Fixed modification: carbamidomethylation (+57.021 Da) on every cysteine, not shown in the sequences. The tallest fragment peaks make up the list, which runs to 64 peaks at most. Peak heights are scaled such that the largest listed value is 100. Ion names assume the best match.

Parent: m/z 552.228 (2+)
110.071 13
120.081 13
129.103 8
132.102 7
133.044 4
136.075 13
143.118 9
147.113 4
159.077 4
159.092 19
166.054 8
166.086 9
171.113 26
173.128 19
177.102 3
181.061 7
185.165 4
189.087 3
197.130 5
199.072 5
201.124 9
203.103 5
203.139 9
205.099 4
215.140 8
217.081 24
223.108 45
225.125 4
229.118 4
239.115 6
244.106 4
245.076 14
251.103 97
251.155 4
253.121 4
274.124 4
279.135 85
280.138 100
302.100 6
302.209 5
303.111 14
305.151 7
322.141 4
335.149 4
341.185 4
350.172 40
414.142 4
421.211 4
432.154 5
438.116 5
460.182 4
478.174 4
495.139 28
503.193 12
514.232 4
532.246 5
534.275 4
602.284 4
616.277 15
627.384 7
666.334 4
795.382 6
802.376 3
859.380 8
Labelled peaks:
* 166.05 = y1 +M(+15.99)
* 303.11 = y2 +H
* 432.15 = y3 +E
* 503.19 = y4 +A
* 616.28 = y5 +L
* 859.38 = y7 +GW
* 245.08 = b2 +DE
* 302.10 = b3 +G
* 239.12 = y2-CH4SO
* 414.14 = y3-H2O
* 795.38 = y7-CH4SO
* 217.08 = a2
* 110.07 = Imm-H
* 159.09 = Imm-W
What it could be: {"DEGWLAEHM(+15.99)": 0.95}
PTMs: oxidation on M9
Explained intensity: 19%
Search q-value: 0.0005
Protein's organism: Danio rerio
Residues whose order the peaks leave open: D1-E2

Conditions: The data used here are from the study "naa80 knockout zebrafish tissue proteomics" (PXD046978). Sample: Danio rerio. Conditions of this sample: material: gut; genotype: wild type. Proteolysis: trypsin. Data were collected with HCD fragmentation on Orbitrap Exploris 480.